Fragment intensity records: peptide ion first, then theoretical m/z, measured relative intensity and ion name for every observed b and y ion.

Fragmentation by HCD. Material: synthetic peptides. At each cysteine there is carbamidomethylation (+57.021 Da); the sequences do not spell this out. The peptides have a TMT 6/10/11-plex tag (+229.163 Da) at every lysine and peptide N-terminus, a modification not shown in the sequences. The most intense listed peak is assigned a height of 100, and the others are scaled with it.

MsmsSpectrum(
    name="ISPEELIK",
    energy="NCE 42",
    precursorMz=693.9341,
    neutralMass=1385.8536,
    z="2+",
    productMz=[343.254,376.276,430.286,489.360,602.444,656.382,731.486,785.424,860.529,898.508,957.582,1011.592,1044.614],
    RelativeIntensity=[75,100,52,43,26,13,13,32,5,17,24,7,19],
    assignment=["b1","y1","b2","y2","y3","b4","y4","b5","y5","b6","y6","b7","y7"]
)